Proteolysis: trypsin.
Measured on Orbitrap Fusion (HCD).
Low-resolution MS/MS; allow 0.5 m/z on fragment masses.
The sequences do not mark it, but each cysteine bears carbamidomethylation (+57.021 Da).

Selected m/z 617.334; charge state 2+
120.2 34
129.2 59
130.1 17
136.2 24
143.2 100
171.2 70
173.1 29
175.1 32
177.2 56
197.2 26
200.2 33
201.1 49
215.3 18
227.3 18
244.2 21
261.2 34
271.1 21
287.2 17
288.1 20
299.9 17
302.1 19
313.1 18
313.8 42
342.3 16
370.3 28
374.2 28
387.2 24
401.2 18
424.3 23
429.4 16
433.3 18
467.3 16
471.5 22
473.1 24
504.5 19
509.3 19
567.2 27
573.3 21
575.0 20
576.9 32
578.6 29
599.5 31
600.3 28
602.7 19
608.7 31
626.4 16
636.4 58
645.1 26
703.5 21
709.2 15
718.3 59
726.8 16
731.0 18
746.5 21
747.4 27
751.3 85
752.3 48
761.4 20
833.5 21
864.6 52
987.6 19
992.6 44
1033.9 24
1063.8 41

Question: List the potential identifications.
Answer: AVAGALDYVAQR
Estimated probability: 99%

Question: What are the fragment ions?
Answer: 175.1 (y1), 374.2 (y3), 636.4 (y5), 751.3 (y6), 864.6 (y7), 992.6 (y9), 1063.8 (y10), 171.2 (b2), 370.3 (b5), 761.4 (b8), 143.2 (a2), 342.3 (a5), 608.7 (precursor-H2O 2+), 136.2 (immonium Y), 752.3 (y6 isotope)